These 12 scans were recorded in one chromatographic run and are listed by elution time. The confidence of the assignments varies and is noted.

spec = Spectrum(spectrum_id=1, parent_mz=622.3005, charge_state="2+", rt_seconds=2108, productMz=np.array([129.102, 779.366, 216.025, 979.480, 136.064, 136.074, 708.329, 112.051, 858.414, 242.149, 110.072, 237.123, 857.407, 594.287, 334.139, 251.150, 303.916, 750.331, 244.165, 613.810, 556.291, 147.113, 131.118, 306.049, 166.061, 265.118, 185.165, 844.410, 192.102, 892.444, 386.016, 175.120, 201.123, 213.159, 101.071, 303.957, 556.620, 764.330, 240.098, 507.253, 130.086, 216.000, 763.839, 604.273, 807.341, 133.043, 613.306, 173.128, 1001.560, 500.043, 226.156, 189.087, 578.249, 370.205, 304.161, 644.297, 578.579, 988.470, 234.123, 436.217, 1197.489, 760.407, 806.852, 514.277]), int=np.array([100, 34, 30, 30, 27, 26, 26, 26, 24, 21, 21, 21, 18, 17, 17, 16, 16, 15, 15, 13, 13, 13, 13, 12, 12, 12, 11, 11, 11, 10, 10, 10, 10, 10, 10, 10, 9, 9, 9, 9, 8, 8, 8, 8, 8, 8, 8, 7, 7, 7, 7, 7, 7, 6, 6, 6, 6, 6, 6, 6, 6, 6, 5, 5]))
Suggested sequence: YTSLANSASSSR (confidence 0.99)
PTMs: none
From protein: Testis development-related protein (Tdrp, Q8C5P7)
Neutral mass: 1242.586 Da
Marked peaks:
  779.366 y8
  979.480 y10
  136.074 immonium Y
  708.329 y7
  237.123 a2
  594.287 y6
  334.139 b3-H2O
  265.118 b2
  892.444 y9
  175.120 y1
  507.253 y5
  436.217 y4

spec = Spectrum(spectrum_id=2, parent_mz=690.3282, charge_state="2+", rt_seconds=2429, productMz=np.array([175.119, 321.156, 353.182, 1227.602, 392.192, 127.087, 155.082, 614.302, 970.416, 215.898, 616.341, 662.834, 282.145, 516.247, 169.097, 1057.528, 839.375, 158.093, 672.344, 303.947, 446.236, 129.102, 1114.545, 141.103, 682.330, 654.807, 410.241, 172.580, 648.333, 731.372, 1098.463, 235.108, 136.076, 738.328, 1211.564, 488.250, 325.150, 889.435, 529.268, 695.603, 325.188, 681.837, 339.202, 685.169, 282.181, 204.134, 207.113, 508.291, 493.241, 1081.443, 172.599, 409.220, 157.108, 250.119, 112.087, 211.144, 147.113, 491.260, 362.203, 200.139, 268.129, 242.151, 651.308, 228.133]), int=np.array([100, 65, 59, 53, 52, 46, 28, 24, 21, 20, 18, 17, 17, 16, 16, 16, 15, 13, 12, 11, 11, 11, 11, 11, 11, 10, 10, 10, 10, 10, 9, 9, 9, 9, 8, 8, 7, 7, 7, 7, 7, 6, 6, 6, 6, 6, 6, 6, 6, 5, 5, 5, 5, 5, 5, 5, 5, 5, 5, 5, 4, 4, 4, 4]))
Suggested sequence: APLQMTSSSDSAGK (confidence 0.90)
PTMs: none
From protein: Coiled-coil domain-containing protein 9B (Ccdc9b, A3KGF9)
Neutral mass: 1378.642 Da
Marked peaks:
  970.416 y10
  169.097 b2
  839.375 y9
  129.102 y1-H2O
  141.103 a2
  654.807 y13²⁺
  410.241 b4
  738.328 y8
  1211.564 y12
  282.181 b3
  204.134 y2
  1081.443 y11-NH3
  147.113 y1
  362.203 y4

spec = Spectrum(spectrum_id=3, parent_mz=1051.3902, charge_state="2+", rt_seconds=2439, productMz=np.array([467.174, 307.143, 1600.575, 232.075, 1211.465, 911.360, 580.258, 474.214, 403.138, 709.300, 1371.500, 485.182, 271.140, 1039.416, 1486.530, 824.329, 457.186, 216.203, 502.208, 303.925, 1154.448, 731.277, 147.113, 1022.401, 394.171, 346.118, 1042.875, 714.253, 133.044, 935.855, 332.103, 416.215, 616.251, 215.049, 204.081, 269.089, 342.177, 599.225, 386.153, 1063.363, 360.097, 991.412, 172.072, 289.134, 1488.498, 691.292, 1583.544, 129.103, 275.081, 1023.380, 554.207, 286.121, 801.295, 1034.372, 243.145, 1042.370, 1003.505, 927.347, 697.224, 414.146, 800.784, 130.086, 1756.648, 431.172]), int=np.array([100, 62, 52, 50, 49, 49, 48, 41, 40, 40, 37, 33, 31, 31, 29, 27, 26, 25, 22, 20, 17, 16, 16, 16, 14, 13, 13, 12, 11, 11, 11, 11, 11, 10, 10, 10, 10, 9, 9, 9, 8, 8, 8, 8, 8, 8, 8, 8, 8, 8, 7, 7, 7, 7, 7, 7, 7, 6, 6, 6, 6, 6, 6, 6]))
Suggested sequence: AC(cam)NGVNDC(cam)GDQSDELC(cam)C(cam)K (confidence 0.99)
PTMs: carbamidomethylation on C2, carbamidomethylation on C8, carbamidomethylation on C16 and carbamidomethylation on C17
From protein: Complement factor I (Cfi, Q61129)
Neutral mass: 2100.766 Da
Marked peaks:
  467.174 y3
  307.143 y2
  1600.575 y13
  232.075 b2
  1211.465 y10
  911.360 y7
  580.258 y4
  474.214 a5
  403.138 b4
  709.300 y5
  1371.500 y11
  485.182 b5-NH3
  271.140 int(NGV)
  1039.416 y8
  1486.530 y12
  824.329 y6
  502.208 b5
  1154.448 y9
  731.277 b7
  147.113 y1
  1022.401 y8-NH3
  346.118 b3
  1042.875 p-NH3²⁺
  714.253 b7-NH3
  133.044 immonium C(cam)
  935.855 y16²⁺
  332.103 int(C(cam)NG)
  616.251 b6
  204.081 a2
  599.225 b6-NH3
  1063.363 b10
  172.072 int(NG)
  289.134 y2-H2O
  691.292 y5-H2O
  1583.544 y13-NH3
  129.103 y1-H2O
  275.081 int(C(cam)N)
  927.347 y16-NH3²⁺
  800.784 y13²⁺
  130.086 y1-NH3
  1756.648 y15
  431.172 int(C(cam)NGV)

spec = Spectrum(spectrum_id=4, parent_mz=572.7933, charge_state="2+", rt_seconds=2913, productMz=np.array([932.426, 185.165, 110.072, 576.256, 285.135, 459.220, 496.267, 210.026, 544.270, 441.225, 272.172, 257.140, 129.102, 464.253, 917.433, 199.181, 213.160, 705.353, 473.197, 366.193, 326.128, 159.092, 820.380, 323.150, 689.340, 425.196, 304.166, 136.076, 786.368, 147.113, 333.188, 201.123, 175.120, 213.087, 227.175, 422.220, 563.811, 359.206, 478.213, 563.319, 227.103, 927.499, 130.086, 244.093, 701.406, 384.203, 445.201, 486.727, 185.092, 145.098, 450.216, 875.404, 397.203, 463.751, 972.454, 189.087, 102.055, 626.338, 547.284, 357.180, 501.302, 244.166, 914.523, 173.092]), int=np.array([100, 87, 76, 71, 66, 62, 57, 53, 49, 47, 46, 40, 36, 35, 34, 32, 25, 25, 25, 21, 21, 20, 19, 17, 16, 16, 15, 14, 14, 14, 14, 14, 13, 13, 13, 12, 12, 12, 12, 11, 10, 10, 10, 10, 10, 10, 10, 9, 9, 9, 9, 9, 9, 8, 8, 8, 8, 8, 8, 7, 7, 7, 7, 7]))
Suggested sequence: LVGGEIPC(cam)SGR (confidence 0.99)
PTMs: carbamidomethylation on C8
From protein: Scavenger receptor cysteine-rich type 1 protein M130 (Cd163, Q2VLH6)
Neutral mass: 1143.572 Da
Marked peaks:
  932.426 y9
  185.165 a2
  576.256 y5
  213.160 b2
  689.340 y6
  175.120 y1
  244.093 int(GGE)
  875.404 y8
  102.055 immonium E

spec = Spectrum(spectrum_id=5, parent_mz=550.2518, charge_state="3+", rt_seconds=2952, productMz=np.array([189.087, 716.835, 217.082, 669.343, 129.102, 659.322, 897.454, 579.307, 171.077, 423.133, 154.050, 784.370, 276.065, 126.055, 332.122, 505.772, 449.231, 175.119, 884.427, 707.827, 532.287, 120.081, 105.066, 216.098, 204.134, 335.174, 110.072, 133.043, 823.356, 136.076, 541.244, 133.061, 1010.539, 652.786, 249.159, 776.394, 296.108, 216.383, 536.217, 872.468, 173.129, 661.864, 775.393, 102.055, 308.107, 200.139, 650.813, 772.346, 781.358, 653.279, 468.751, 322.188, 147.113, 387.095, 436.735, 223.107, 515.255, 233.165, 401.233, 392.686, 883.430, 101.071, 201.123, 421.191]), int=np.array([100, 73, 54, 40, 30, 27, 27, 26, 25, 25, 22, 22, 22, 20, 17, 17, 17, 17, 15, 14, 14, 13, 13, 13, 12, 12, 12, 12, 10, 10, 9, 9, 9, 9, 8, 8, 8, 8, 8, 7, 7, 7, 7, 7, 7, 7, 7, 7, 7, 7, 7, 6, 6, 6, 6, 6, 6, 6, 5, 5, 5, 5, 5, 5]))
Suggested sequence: SEDC(cam)FILDHGRDGK (confidence 0.99)
PTMs: carbamidomethylation on C4
From protein: Gelsolin (Gsn, P13020)
Neutral mass: 1647.734 Da
Marked peaks:
  189.087 a2
  716.835 y12²⁺
  217.082 b2
  669.343 y6
  129.102 y1-H2O
  659.322 y11²⁺
  897.454 y8
  579.307 y10²⁺
  423.133 int(DC(cam)F)
  784.370 y7
  276.065 int(DC(cam))
  505.772 y9²⁺
  449.231 y8²⁺
  707.827 y12-H2O²⁺
  532.287 y5
  120.081 immonium F
  204.134 y2
  335.174 y6²⁺
  110.072 immonium H
  133.043 immonium C(cam)
  1010.539 y9
  536.217 int(DC(cam)FI)
  102.055 immonium E
  308.107 int(C(cam)F)
  650.813 y11-NH3²⁺
  772.346 y13-H2O²⁺
  781.358 y13²⁺
  147.113 y1
  515.255 y5-NH3
  392.686 y7²⁺
  421.191 int(C(cam)FI)

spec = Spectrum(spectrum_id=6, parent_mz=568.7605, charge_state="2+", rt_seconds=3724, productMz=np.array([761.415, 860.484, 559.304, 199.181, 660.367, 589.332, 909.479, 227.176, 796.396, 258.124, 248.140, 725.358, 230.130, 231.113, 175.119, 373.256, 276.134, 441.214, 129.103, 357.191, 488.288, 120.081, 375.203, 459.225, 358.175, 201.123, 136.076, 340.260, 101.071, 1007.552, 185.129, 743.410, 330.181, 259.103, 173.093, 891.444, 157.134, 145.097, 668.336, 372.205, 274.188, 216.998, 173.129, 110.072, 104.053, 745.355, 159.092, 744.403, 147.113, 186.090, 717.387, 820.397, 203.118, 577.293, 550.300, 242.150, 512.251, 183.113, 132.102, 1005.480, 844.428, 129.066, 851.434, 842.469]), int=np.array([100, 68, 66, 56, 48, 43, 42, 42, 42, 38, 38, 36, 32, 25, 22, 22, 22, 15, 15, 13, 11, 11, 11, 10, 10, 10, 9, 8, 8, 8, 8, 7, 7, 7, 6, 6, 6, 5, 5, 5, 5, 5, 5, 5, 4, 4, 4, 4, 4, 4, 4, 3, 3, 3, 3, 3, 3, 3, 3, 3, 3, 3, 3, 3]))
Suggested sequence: MNAGWLDSSR (confidence 0.90)
PTMs: none
From protein: Fermitin family homolog 1 (Fermt1, P59113)
Neutral mass: 1135.506 Da
Marked peaks:
  175.119 y1
  891.444 y8
  104.053 immonium M
  745.355 y6-H2O
  159.092 immonium W
  820.397 y7
  577.293 y5
  1005.480 y9
Probably co-isolated: QFVTATDVVR (2+), giving y2 274.188, b2 276.134, y3 373.256, b3 375.203, y5 589.332, y6 660.367, y7 761.415, y8 860.484, y9 1007.552

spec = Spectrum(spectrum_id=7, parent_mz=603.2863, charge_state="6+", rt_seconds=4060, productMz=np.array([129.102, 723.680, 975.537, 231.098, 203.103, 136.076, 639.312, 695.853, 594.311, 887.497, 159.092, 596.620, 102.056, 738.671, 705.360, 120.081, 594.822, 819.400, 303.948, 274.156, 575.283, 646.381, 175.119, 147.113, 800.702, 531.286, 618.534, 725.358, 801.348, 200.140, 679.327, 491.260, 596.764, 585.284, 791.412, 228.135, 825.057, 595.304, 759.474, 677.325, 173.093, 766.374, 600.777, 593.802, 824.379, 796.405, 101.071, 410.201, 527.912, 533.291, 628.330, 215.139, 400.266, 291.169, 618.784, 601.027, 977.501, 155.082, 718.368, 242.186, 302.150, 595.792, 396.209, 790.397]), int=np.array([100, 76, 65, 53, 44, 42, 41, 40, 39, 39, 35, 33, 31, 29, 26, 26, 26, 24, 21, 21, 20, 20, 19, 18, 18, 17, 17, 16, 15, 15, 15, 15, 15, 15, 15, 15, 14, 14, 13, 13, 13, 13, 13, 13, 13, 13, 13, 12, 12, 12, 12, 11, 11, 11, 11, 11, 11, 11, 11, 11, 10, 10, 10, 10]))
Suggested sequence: EAQKYPNAELAWC(cam)QEEHKNQGYYDYVKPR (confidence 0.50)
Neutral mass: 3613.674 Da
Marked peaks:
  136.076 immonium Y
  159.092 immonium W
  102.056 a1
  738.671 y17³⁺
  175.119 y1
  800.702 y18³⁺
  173.093 a2
  824.379 y19³⁺
  101.071 immonium Q
  400.266 y3

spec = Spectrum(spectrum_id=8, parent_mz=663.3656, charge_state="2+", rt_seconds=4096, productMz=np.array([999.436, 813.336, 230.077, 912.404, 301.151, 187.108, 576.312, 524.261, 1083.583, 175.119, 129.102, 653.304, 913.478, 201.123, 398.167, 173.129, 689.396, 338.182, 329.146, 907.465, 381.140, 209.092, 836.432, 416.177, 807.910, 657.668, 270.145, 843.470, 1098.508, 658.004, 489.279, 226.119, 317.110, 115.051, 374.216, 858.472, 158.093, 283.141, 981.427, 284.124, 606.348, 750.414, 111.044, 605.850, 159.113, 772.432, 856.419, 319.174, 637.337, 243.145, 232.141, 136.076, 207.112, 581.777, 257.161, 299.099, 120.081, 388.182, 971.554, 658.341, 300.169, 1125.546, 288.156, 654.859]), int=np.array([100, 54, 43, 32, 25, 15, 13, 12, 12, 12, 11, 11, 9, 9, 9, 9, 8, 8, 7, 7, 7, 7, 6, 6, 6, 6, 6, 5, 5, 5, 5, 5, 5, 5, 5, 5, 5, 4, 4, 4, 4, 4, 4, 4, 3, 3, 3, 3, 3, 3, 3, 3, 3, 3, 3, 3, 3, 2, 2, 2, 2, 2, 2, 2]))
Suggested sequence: NKGIYLLYEGR (confidence 0.99)
PTMs: none
From protein: Translational activator of cytochrome c oxidase 1 (Taco1, Q8K0Z7)
Neutral mass: 1324.717 Da
Marked peaks:
  576.312 b5
  1083.583 y9
  175.119 y1
  913.478 y7
  689.396 b6
  226.119 b2-NH3
  158.093 y1-NH3
  283.141 b3-NH3
  606.348 y10²⁺
  750.414 y6
  319.174 y5²⁺
  637.337 y5
  243.145 b2
  232.141 y2
  136.076 immonium Y
  300.169 b3
  654.859 p-NH3²⁺
Probably co-isolated: GGDVSVC(cam)EWYR (2+), giving b2 115.051, b3 230.077, b4 329.146, y2 338.182, b5 416.177, y3 524.261, y4 653.304, y5 813.336, y6 912.404, y7 999.436, y8 1098.508

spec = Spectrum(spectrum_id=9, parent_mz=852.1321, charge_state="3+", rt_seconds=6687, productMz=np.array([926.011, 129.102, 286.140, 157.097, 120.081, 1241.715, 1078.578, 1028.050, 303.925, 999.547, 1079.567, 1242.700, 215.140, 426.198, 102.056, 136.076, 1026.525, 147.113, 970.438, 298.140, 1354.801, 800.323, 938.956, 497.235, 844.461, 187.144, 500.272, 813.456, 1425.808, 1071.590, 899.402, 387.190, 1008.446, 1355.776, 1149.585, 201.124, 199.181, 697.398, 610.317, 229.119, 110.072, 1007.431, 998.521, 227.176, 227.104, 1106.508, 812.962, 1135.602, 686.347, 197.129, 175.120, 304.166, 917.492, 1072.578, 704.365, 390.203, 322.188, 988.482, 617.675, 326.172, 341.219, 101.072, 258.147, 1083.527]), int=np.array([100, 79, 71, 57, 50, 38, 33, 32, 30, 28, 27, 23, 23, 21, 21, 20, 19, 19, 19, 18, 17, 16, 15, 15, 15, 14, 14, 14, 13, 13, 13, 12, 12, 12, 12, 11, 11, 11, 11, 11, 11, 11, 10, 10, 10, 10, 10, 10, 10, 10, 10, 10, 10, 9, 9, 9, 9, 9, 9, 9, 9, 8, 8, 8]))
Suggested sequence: GVEITGFPEAQALGLQVFHAGTALK (confidence 0.99)
PTMs: none
From protein: Trifunctional purine biosynthetic protein adenosine-3 (Gart, Q64737)
Neutral mass: 2553.374 Da
Marked peaks:
  926.011 y18²⁺
  129.102 a2
  286.140 b3
  157.097 b2
  120.081 immonium F
  1241.715 y12
  1078.578 y21²⁺
  1028.050 y20²⁺
  999.547 y19²⁺
  215.140 int(IT)
  426.198 int(PEAQ)
  102.056 immonium E
  147.113 y1
  298.140 int(PEA)
  1354.801 y13
  497.235 int(PEAQA)
  844.461 y8
  187.144 int(IT-CO)
  500.272 b5
  1425.808 y14
  1071.590 y10
  201.124 int(VE-CO)
  697.398 y7
  610.317 int(PEAQAL)
  229.119 int(VE)
  110.072 immonium H
  227.104 int(PE)
  812.962 y16²⁺
  686.347 b7-H2O
  197.129 int(IT-H2O)
  917.492 y18-NH3²⁺
  704.365 b7
  341.219 int(LQV)
  101.072 immonium Q
  258.147 a3

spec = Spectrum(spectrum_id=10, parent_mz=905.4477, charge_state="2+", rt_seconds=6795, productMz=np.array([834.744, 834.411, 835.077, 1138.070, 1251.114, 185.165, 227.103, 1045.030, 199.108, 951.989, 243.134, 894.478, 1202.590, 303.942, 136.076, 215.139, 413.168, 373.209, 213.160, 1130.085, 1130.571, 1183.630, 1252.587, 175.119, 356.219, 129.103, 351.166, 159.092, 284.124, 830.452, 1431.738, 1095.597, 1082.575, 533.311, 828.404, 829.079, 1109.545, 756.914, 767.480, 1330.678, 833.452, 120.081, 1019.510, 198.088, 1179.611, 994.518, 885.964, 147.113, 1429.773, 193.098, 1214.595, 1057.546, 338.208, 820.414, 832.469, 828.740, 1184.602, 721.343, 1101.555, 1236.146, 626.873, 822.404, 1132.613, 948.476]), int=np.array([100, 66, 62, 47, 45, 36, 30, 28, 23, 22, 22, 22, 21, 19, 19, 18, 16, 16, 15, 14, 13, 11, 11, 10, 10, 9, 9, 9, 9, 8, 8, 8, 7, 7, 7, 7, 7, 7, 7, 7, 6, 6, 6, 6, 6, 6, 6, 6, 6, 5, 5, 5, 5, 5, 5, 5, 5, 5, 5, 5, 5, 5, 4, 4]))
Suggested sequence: ASGYTFTSYWITWVK (confidence 0.90)
PTMs: none
Neutral mass: 1808.881 Da
Marked peaks:
  136.076 immonium Y
  1183.630 y9
  129.103 y1-H2O
  159.092 immonium W
  1431.738 y11
  1082.575 y8
  533.311 y4
  1330.678 y10
  120.081 immonium F
  198.088 b3-H2O
  147.113 y1
  832.469 y6

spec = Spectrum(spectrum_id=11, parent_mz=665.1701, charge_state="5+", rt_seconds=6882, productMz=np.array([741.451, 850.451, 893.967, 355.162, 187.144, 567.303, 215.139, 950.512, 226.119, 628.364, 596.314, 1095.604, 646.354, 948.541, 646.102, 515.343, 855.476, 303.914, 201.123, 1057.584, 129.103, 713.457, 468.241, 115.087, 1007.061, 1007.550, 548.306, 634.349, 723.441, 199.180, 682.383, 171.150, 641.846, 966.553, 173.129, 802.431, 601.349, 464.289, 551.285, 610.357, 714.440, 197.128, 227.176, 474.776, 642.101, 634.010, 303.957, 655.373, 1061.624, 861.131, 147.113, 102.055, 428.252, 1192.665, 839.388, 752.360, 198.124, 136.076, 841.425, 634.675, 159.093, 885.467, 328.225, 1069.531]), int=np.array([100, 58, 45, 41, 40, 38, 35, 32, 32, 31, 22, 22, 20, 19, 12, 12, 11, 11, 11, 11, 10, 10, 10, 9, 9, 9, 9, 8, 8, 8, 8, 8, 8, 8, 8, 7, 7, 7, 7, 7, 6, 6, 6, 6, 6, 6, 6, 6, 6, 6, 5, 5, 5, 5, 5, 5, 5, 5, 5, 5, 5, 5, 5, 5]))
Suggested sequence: KGELSIIPQEITLLSPC(cam)LHMLPHLHFGLK (confidence 0.99)
PTMs: carbamidomethylation on C17
From protein: Lysine--tRNA ligase (Kars1, Q99MN1)
Neutral mass: 3320.814 Da
Marked peaks:
  741.451 b7
  850.451 y14²⁺
  893.967 y15²⁺
  355.162 int(PQE)
  187.144 int(IT-CO)
  567.303 y14³⁺
  215.139 int(IT)
  950.512 y16²⁺
  226.119 int(PQ)
  628.364 b6
  596.314 y15³⁺
  1095.604 b10
  948.541 y8
  201.123 y5³⁺
  1057.584 y18²⁺
  129.103 y1-H2O
  713.457 a7
  1007.061 y17²⁺
  548.306 b10²⁺
  634.349 y16³⁺ iso1
  723.441 b7-H2O
  199.180 int(II-CO)
  682.383 int(PQEITL)
  966.553 b9
  601.349 y5
  464.289 y4
  610.357 b6-H2O
  197.128 int(IT-H2O)
  227.176 int(II)
  474.776 y8²⁺
  634.010 y16³⁺
  655.373 b12²⁺
  1061.624 y9
  861.131 y22³⁺
  147.113 y1
  102.055 immonium E
  428.252 b4
  1192.665 y10
  752.360 int(PC(cam)LHML)
  198.124 int(PQ-CO)
  328.225 int(ITL)

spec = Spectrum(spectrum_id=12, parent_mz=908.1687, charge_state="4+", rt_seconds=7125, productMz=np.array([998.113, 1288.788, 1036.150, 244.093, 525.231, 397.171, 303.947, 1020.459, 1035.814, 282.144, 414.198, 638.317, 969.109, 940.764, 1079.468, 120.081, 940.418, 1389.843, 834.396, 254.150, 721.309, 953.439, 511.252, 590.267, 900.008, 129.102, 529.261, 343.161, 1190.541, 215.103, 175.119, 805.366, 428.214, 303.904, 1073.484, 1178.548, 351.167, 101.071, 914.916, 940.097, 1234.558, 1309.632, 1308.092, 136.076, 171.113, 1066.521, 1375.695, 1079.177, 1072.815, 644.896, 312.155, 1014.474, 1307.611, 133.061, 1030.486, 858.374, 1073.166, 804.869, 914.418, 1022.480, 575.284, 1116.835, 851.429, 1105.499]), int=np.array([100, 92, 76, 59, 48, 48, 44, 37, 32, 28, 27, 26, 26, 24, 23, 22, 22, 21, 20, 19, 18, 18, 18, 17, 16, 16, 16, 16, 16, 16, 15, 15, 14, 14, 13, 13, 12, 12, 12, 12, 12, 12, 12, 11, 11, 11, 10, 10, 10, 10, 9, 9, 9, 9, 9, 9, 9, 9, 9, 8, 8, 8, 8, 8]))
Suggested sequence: (pyro)-QAVDQISSGFFSPKDPDC(cam)FKDVVNMLMYHDR (confidence 0.99)
PTMs: cyclisation to pyroglutamate on the N-terminus and carbamidomethylation on C18
From protein: Glycogen phosphorylase, brain form (Pygb, Q8CI94)
Neutral mass: 3628.646 Da
Marked peaks:
  998.113 y25³⁺
  1036.150 y26³⁺ iso1
  244.093 int(DQ)
  525.231 b5
  397.171 b4
  1020.459 y16²⁺
  1035.814 y26³⁺
  282.144 b3
  414.198 int(AVDQ)
  638.317 b6
  969.109 y24³⁺
  1079.468 y8
  120.081 immonium F
  834.396 y6
  254.150 a3
  721.309 y5
  590.267 y4
  343.161 int(VDQ)
  1190.541 y19²⁺
  215.103 int(VD)
  175.119 y1
  1178.548 y9
  101.071 immonium Q
  914.916 y14²⁺ iso1
  940.097 y23³⁺
  136.076 immonium Y
  1307.611 y21²⁺
  914.418 y14²⁺
  1116.835 y28³⁺
Probably co-isolated: VAEQTPLSALYLASLIK (2+), giving b2 171.113, b4 428.214, b5 529.261, y12 1288.788, y13 1389.843

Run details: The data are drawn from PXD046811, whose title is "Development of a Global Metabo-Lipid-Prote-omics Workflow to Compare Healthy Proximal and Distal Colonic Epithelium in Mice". Sample from Mus musculus. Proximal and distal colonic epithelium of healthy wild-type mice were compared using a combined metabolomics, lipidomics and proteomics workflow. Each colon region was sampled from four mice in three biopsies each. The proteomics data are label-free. Experimental condition: genotype: wild type; health: healthy. The digestion used trypsin. Spectra were acquired by HCD fragmentation; the instrument was Q Exactive HF-X.